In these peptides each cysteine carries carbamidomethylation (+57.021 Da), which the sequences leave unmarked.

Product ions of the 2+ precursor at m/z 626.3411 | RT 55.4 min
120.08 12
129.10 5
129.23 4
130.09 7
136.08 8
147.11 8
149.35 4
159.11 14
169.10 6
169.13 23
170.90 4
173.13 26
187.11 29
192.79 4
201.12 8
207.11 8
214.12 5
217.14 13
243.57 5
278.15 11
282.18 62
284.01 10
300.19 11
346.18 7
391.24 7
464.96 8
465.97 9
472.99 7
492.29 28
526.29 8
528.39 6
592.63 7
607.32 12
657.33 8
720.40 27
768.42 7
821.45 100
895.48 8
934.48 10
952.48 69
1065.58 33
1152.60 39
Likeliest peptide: VSLMTLDTIMK
Conf.: 0.99
Modifications: none; Molecular formula: C54H98N12O17S2; Theoretical neutral mass: 1250.6614 Da; Precursor error: +5.0 ppm; Share of listed intensity explained: 75%; Bonds covered: 10 of 10; Observed mass: 1250.668 Da
Marked peaks:
ion	m/z
y1	147.11
y2	278.15
y3	391.24
y4	492.29
y5	607.32
y6	720.40
y7	821.45
y8	952.48
y9	1065.58
y10	1152.60
b2	187.11
b3	300.19
y1-H2O	129.10
y1-NH3	130.09
y8-H2O	934.48
b2-H2O	169.10
b3-H2O	282.18
a2	159.11
internal-SL-CO	173.13
internal-SL	201.12

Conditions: Organism: Homo sapiens. The spectra were recorded with HCD fragmentation.